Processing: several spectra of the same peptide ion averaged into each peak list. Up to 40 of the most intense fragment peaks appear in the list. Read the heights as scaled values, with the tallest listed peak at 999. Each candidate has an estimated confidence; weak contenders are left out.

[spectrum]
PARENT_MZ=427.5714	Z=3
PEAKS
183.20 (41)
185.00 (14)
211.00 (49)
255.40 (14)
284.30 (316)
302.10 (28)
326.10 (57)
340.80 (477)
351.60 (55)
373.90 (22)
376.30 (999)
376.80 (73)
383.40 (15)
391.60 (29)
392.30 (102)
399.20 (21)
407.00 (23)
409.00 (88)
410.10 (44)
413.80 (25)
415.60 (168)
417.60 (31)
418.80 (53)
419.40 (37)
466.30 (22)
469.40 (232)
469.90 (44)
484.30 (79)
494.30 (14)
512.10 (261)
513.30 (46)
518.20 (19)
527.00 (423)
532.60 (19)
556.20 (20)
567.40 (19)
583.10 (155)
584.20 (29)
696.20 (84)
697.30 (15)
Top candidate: EVDWAIGHLIK
Conf.: 0.99
Formula: C60H93N15O16
Explained intensity: 68%
Protein: Chromatin structure-remodeling complex subunit rsc9 (rsc9, Q9P7W8)
Residues: 258-268
Species: Schizosaccharomyces pombe
Fragment annotation:
284.30 y(5)^2
326.10 b(3)-H2O
340.80 y(6)^2
376.30 y(7)^2
469.40 y(8)^2
512.10 b(4)-H2O
527.00 y(9)^2
567.40 y(5)
696.20 b(6)-H2O
697.30 b(6)-H2O isotope

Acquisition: Sample origin: Schizosaccharomyces pombe. The fragmentation method was CID. Fragments were measured at unit resolution, so match them within 0.5 m/z.